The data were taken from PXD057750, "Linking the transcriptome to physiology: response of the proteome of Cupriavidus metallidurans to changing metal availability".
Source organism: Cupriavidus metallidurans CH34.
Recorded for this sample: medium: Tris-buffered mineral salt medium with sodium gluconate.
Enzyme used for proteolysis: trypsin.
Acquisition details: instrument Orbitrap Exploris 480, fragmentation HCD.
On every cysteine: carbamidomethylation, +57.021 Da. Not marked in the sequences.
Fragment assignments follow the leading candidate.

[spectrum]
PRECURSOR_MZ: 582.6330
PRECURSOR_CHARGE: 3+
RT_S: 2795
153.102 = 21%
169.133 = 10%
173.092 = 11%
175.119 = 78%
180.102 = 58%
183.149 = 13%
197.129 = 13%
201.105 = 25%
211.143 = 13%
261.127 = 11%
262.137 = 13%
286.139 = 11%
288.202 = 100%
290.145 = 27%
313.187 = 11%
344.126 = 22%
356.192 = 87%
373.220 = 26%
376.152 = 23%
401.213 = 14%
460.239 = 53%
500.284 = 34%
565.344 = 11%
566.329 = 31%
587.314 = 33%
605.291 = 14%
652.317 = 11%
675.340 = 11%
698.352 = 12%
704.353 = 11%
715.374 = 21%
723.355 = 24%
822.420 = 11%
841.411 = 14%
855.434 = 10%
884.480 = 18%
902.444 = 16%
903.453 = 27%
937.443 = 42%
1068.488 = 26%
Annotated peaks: y1 +R 175.119, y2 +I 288.202, y4 +PD 500.284, y5 +S 587.314, y6 +Q 715.374, b9 884.480, y6-NH3 698.352, y8-CH4SO 855.434
Top hit: KLNAELSAGM[+15.9949]QSPDIR (prob. 0.90)
Mods: oxidation on M10; Chemical formula: C72H124N22O26S; Calculated mass: 1744.8778 Da; Source protein: Extra-cytoplasmic Solute Receptor (bug, Q1LIS8); Taxon: Cupriavidus metallidurans; Precursor neutral mass: 1744.877 Da; Residues whose order the peaks leave open: K1-G9, P13-D14